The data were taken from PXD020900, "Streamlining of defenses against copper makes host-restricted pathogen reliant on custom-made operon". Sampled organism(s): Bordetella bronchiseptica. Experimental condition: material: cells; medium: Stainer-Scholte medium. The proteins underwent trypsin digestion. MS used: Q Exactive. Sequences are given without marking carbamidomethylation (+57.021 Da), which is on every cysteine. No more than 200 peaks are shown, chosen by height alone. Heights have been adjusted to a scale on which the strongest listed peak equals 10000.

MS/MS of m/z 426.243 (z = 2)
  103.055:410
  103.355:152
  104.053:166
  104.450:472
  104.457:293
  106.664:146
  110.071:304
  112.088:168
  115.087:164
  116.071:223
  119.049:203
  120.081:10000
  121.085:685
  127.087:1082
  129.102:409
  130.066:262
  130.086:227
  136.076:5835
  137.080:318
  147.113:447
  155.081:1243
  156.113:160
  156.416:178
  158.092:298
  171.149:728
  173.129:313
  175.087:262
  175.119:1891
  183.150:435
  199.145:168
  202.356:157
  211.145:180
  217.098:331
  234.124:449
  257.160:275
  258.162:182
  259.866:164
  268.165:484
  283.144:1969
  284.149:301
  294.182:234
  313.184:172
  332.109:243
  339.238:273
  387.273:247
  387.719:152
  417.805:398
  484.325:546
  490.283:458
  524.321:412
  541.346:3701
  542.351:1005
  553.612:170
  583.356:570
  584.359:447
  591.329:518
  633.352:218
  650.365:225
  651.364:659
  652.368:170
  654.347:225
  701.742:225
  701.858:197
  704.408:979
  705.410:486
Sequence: FYGPLVR
Certainty: almost certain
PTMs: none; Formula: C42H62N10O9; Explained intensity: 72%; Backbone bonds with an ion: 5 of 6; Measured neutral mass: 850.471 Da
Assignments: 112.088 Imm-R-NH3; 120.081 Imm-F; 121.085 Imm-F 13C; 127.087 int GP-CO; 136.076 Imm-Y; 137.080 Imm-Y 13C; 155.081 int GP; 158.092 y1-NH3; 175.119 y1; 183.150 int PL-CO; 211.145 int PL; 257.160 y2-NH3; 268.165 int GPL; 283.144 a2; 284.149 a2 13C; 387.273 y3; 484.325 y4; 524.321 y5-NH3; 541.346 y5; 542.351 y5 13C; 704.408 y6; 705.410 y6 13C